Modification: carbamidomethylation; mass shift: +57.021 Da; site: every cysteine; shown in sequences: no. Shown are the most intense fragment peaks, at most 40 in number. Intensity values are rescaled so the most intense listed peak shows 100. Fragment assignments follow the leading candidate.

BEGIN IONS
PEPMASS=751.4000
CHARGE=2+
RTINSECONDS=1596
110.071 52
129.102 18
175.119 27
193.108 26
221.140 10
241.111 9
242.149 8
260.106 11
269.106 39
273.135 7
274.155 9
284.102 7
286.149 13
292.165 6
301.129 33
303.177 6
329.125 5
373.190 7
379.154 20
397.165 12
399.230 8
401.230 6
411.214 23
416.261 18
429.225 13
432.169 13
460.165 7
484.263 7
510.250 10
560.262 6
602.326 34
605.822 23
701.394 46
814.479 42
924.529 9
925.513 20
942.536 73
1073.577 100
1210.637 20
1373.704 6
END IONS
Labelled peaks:
110.071 imm. H
175.119 y1
241.111 internal HM-CO
242.149 internal QI
260.106 internal MQ
269.106 internal HM
273.135 internal YH-CO
274.155 b2-H2O
286.149 y2-NH3
292.165 b2
301.129 internal YH
303.177 y2
373.190 internal MQI
397.165 internal HMQ
401.230 a3
411.214 b3-H2O
416.261 y3
429.225 b3
432.169 internal YHM
510.250 internal HMQI
560.262 b4
602.326 y5
605.822 y10++
701.394 y6
814.479 y7
924.529 y8-H2O
925.513 y8-NH3
942.536 y8
1073.577 y9
1210.637 y10
1373.704 y11
Peptide call: KYHMQIVGEIQR (99%)
Modified residues: none; Molecular formula: C66H108N20O18S; Calculated mass: 1500.7871 Da; Observed mass: 1500.785 Da; Order not fixed by the main ion series: G8-E9

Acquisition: Tandem mass spectra were obtained by HCD. Sample: chemically synthesised peptides.